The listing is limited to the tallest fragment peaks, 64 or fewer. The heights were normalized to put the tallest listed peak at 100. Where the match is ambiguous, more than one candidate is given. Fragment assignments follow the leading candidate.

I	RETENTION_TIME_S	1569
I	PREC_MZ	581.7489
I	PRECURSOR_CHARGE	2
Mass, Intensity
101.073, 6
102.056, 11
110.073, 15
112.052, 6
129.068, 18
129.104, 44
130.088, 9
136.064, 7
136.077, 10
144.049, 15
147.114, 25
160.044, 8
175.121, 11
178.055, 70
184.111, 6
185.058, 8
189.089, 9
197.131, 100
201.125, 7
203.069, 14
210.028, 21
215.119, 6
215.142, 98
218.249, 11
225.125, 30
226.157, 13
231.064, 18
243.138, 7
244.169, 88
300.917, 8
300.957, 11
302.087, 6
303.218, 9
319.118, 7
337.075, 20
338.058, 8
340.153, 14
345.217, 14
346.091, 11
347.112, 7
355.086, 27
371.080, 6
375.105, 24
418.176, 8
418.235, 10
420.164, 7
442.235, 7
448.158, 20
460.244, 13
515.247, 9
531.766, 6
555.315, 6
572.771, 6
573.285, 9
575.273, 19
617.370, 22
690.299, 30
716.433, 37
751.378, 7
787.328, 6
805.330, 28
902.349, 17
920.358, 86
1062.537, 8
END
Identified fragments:
102.056: a1
129.104: y1-H2O
130.088: y1-NH3
147.114: y1
203.069: int. DD-CO
215.142: a2
225.125: b2-H2O
226.157: y2-H2O
231.064: int. DD
243.138: b2
244.169: y2
340.153: b3-H2O
345.217: y3
346.091: int. DDD
442.235: y4-H2O
460.244: y4
575.273: y5
690.299: y6
805.330: y7
902.349: y8-H2O
920.358: y8
Possible peptides:
- EIDDDDDTPK, probability 0.99
Mods: none
Theoretical neutral mass: 1161.4673 Da
Error: +13.7 ppm
Explained intensity: 49%
Bond coverage: 8 of 9
Observed mass: 1161.483 Da
Cleavage: one end was not made by the enzyme

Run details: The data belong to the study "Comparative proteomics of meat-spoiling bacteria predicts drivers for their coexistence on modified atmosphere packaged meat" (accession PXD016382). The sample: material: bacterial cells; medium: meat simulation medium; time: exponential growth phase. Protease: trypsin. The instrument was Q Exactive HF-X, and the fragmentation method was HCD.